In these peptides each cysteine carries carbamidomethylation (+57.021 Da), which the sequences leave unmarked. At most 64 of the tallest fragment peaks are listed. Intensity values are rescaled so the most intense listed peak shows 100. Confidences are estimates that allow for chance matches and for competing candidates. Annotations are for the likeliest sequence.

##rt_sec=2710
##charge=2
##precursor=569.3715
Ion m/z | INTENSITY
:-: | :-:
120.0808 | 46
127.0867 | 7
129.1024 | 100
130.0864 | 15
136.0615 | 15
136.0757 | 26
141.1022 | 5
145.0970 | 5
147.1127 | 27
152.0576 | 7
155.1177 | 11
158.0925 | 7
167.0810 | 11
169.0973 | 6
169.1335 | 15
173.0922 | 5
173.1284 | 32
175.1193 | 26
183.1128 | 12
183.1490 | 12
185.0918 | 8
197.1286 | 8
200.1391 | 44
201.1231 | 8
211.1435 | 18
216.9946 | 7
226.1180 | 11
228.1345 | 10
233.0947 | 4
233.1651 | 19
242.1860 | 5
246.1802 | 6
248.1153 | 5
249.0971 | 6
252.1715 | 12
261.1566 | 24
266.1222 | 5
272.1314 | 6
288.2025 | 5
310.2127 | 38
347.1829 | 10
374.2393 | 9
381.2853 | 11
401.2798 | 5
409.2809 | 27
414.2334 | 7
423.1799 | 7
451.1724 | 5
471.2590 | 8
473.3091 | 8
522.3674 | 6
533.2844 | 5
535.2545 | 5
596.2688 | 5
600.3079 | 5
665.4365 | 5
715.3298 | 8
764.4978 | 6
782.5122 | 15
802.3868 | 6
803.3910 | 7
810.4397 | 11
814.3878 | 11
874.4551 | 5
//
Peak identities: 147.11 [y(1)] | 261.16 [y(2)] | 374.24 [y(3)] | 473.31 [y(4)] | 782.51 [y(7)] | 228.13 [b(2)] | 665.44 [b(6)] | 764.50 [b(7)] | 129.10 [y(1)-H2O] | 130.09 [y(1)-NH3] | 200.14 [a(2)]
Peptide candidates:
#1 NLKPIVVINK: 0.99
Formula: C53H96N14O13; Calculated monoisotopic mass: 1136.7281 Da; Backbone bonds with an ion: 6 of 9; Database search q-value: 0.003

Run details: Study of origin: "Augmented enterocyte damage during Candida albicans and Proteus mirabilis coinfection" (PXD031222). Species in the dataset: Candida albicans and Proteus mirabilis HI4320. Conditions of this sample: strain: HI4320; medium: KBM cell culture medium; treatment: none (unconditioned medium); time: 5 h. For digestion, trypsin was used. Source instrument: Q Exactive HF.